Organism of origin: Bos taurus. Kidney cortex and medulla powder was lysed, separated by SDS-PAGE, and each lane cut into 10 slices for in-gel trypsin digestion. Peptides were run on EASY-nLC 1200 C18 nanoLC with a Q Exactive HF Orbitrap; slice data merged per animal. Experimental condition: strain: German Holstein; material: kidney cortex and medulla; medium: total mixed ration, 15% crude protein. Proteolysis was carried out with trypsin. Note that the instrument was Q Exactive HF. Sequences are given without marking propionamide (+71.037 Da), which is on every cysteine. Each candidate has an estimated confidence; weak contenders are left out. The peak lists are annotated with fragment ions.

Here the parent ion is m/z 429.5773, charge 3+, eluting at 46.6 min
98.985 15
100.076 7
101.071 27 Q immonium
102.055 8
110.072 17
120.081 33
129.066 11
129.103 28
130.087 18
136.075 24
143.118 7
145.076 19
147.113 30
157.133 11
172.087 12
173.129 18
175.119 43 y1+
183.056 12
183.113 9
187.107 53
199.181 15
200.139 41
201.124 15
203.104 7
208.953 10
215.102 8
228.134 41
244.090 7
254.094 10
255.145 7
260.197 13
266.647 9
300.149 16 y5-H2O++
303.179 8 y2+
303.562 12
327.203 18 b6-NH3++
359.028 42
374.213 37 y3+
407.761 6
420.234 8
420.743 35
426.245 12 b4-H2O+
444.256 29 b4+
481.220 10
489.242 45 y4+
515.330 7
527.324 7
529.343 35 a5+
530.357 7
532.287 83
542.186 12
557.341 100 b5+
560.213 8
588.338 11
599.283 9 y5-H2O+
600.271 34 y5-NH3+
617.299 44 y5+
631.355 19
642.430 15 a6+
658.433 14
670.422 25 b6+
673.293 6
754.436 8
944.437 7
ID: RISSLLQDAQR
Match confidence: 0.99
Precursor mass error: -0.1 ppm; Source protein: Formimidoyltransferase-cyclodeaminase (FTCD, A0A3Q1MBB6); Position in protein: 601-611; Neutral mass: 1285.710 Da